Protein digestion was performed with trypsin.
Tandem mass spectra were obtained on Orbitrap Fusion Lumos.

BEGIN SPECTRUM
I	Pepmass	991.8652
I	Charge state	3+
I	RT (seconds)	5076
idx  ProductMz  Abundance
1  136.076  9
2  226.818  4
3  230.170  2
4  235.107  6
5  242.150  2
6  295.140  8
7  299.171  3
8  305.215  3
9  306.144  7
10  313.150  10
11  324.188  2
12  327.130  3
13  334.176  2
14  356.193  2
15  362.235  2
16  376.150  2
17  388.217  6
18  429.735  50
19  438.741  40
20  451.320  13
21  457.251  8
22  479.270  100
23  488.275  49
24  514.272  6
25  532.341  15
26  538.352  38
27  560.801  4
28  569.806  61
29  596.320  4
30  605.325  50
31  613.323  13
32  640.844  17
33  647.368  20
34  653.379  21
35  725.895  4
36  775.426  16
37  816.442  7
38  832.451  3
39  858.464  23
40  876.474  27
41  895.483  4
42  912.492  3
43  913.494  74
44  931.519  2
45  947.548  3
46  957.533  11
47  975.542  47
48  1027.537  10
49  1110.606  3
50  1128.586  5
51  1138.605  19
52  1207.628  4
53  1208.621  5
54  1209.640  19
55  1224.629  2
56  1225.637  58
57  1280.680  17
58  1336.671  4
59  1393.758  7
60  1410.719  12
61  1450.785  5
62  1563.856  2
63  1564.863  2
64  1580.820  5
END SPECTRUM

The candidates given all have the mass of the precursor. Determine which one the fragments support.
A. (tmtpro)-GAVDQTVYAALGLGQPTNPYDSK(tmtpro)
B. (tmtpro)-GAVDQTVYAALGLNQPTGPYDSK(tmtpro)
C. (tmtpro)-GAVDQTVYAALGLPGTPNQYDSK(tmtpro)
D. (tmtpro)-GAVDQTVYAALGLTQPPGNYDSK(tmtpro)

Option A. Matches (b and y ions) = 25 for A, 20 for B, 18 for C and 18 for D.

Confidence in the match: high
Peak assignments:
imm(Y) 136.076
internal YA 235.107
internal ALG 242.150
internal PTN-H2O 295.140
internal LGQ 299.171
intact tag 305.215
internal YAA 306.144
internal PTN 313.150
internal VYA 334.176
internal GLGQ 356.193
b1 362.235
internal PYD 376.150
y1 451.320
y5²⁺ 457.251
y6²⁺ 514.272
b3 532.341
y2 538.352
y8²⁺ 613.323
b4 647.368
y3 653.379
b5 775.426
y4 816.442
b6-H2O 858.464
b6 876.474
y5-H2O 895.483
y5 913.494
a7 947.548
b7-H2O 957.533
b7 975.542
y6 1027.537
a8 1110.606
y7 1128.586
b8 1138.605
y8-H2O 1207.628
y8-NH3 1208.621
b9 1209.640
y8 1225.637
b10 1280.680
y9-NH3 1336.671
b11 1393.758
y10 1410.719
b12 1450.785
b13 1563.856
b13+i 1564.863
y12 1580.820